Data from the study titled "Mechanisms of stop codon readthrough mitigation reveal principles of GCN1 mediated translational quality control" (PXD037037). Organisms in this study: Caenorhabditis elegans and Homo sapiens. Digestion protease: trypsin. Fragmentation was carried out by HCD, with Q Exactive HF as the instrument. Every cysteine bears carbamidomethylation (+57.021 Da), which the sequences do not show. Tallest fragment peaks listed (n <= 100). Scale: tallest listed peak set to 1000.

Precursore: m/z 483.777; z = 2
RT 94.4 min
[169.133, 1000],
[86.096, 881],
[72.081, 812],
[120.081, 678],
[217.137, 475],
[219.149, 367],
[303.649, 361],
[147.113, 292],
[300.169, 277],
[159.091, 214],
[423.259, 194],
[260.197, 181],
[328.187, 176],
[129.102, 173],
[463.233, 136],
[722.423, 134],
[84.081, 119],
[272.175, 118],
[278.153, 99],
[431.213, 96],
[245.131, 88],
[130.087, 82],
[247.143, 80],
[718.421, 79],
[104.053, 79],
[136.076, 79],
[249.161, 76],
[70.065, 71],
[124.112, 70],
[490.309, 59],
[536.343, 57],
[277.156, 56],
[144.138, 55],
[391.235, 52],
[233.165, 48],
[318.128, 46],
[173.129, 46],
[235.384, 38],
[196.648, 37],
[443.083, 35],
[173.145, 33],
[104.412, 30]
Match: LMWLYLK [firm]
Mods: none; Chemical formula: C49H75N9O9S; Theoretical neutral mass: 965.5408 Da; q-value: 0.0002; From protein: Coiled-coil domain-containing protein 127 (CCDC127, Q96BQ5); Protein's organism: Homo sapiens; Measured neutral mass: 965.539 Da; Order not fixed by the main ion series: L1-M2
Peak assignments:
84.081: immonium K-NH3
86.096: immonium L/I
104.053: immonium M
129.102: y1-H2O
130.087: y1-NH3
136.076: immonium Y
147.113: y1
159.091: immonium W
217.137: a2
245.131: b2
260.197: y2
423.259: y3
431.213: b3
463.233: WLY internal
536.343: y4
722.423: y5